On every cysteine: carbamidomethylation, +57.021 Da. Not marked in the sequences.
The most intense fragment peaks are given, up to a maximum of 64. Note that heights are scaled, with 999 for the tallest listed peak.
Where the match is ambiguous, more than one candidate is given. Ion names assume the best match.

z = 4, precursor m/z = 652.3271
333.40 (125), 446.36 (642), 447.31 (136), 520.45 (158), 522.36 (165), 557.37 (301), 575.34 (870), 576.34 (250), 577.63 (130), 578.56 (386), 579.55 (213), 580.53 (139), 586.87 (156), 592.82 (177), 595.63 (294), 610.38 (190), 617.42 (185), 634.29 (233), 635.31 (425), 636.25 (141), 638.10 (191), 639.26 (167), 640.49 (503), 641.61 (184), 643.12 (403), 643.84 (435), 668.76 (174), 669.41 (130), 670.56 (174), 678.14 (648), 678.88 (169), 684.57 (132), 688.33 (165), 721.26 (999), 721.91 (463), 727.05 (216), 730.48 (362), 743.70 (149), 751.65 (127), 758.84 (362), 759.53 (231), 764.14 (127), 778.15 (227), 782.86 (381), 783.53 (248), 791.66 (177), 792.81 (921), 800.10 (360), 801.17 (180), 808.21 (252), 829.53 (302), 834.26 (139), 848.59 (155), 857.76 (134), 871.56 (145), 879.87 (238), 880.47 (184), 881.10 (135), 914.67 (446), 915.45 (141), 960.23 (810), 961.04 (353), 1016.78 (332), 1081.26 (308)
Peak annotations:
446.36	y4
575.34	y5 +E
688.33	y6 +L
848.59	y7 +C
669.41	y11(2+)
743.70	b12(2+)
800.10	b13(2+) +I
879.87	b14(2+) +C
960.23	b15(2+) +C
640.49	b15(3+)
1016.78	b16(2+) +L
678.14	b16(3+)
1081.26	b17(2+) +E
721.26	b17(3+)
758.84	b18(3+) +L
635.31	b10(2+) or b5-H2O
447.31	y4 M+1
576.34	y5 M+1
Putative IDs:
1. YIDFNHRLPLESICCLELTGR - 99%
Formula: C114H180N32O34S2
Calculated monoisotopic mass: 2605.2781 Da
Share of listed intensity explained: 41%
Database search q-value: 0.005
Order not shown by the fragments: Y1-L10, E11-S12, T19-R21

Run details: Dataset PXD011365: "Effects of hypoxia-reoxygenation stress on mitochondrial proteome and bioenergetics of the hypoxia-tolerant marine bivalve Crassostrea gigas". The sample originates from Magallana gigas. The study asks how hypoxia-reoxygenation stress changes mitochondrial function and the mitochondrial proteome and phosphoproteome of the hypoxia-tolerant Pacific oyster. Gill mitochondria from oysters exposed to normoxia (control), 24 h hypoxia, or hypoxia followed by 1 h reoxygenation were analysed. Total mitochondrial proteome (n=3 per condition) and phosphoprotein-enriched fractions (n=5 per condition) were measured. Sample details: material: gill mitochondria; extract: phosphoprotein-enriched mitochondrial proteins. enzyme=trypsin. Fragment m/z values are accurate only to about 0.5.